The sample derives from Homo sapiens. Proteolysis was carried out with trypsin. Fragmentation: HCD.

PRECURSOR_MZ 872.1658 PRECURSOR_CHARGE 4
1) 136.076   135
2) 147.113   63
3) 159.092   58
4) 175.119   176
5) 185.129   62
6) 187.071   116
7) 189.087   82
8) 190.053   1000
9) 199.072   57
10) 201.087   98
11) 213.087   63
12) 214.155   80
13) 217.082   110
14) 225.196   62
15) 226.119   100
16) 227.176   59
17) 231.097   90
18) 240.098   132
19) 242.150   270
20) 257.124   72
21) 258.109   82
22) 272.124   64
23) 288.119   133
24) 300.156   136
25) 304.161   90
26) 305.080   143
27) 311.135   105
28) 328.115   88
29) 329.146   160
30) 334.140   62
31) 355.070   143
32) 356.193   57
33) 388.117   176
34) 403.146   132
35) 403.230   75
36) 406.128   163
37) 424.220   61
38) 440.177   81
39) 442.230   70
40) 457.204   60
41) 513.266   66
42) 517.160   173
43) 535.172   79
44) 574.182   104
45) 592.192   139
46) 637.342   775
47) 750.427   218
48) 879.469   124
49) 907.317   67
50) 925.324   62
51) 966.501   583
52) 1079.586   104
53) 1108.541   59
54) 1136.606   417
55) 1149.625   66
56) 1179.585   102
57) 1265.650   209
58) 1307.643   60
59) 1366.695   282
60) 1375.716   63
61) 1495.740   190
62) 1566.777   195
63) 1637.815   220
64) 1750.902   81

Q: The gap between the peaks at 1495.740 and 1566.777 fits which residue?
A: Measured gap 71.037 versus residue mass 71.037: a match to alanine (A).

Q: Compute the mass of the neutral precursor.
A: 3484.634 Da, obtained as 4 × (m/z − 1.00728).

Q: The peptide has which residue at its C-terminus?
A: R, arginine.

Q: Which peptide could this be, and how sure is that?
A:
1) (ac)-M(ox)DTEGFGELLQQAEQLAAETEGISELPHVER 0.99

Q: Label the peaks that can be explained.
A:
175.119,y1
304.161,y2
403.230,y3
637.342,y5
750.427,y6
879.469,y7
966.501,y8
1079.586,y9
1136.606,y10
1265.650,y11
1366.695,y12
1495.740,y13
1566.777,y14
1637.815,y15
1750.902,y16
190.053,b1
305.080,b2
406.128,b3
535.172,b4
592.192,b5
925.324,b8
388.117,b3-H2O
517.160,b4-H2O
574.182,b5-H2O
907.317,b8-H2O
185.129,int(LA)
187.071,int(EG)
189.087,int(DT-CO)
199.072,int(DT-H2O)
201.087,int(AE)
213.087,int(TE-H2O)
214.155,int(LQ-CO)
217.082,int(DT)
227.176,int(LL)
231.097,int(TE)
240.098,int(EQ-H2O)
242.150,int(LQ)
257.124,int(QQ)
258.109,int(EQ)
272.124,int(AAE)
288.119,int(TEG)
300.156,int(GEL)
311.135,int(QAE-H2O)
329.146,int(QAE)
334.140,int(EGF)
403.146,int(DTEG)
442.230,int(AEQL)
457.204,int(QQAE)

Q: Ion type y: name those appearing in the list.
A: y1, y2, y3, y5, y6, y7, y8, y9, y10, y11, y12, y13, y14, y15 and y16.